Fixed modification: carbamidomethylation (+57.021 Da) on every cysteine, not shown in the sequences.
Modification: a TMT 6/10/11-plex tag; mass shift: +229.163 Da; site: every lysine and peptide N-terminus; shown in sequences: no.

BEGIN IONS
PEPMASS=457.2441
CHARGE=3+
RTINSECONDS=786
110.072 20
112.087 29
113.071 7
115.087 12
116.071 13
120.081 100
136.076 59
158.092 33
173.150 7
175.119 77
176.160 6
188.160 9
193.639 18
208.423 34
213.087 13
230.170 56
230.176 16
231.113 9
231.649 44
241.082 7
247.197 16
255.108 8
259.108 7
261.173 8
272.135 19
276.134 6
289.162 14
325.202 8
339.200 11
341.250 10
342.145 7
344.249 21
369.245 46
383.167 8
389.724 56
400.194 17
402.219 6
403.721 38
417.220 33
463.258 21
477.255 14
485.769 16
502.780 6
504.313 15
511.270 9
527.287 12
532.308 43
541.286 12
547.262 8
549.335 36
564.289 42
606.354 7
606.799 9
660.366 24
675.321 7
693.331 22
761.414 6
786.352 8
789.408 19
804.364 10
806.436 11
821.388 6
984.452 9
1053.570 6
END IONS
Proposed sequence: RYQEFQNR
Confidence: almost certain, 99%
Could also be: -
Mods: only the fixed ones | Calculated mass: 1368.7101 Da | Mass error: +0.2 ppm | Intensity explained: 60% | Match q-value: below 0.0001 | Species: Homo sapiens
Peak labels: immonium F at 120.081; y1 at 175.119; immonium Y at 136.076; tag ion at 230.170; b2-17 at 532.308; y4 at 564.289; b4^2 at 403.721; b2 at 549.335; y1-17 at 158.092; y3 at 417.220; immonium R-17 at 112.087; b3-17 at 660.366; y5 at 693.331; b4-17 at 789.408; y2-17 at 272.135; b1^2 at 193.639; y3-17 at 400.194; y2 at 289.162; b5^2 at 477.255; b6^2 at 541.286; b4 at 806.436; b3^2 at 339.200; y6-17 at 804.364; y7 at 984.452; y4-17 at 547.262; y5-18 at 675.321; internal FQ at 276.134; y6 at 821.388

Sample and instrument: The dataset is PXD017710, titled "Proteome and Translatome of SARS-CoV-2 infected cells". Sample origin: Homo sapiens. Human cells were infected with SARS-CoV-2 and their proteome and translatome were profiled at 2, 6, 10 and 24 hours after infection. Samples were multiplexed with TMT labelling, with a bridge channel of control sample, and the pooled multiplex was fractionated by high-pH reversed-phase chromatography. Conditions of this sample: run type: fraction series; material: cells; fraction: 3. enzyme=trypsin. The instrument in this experiment was Q Exactive HF; ions were fragmented by HCD.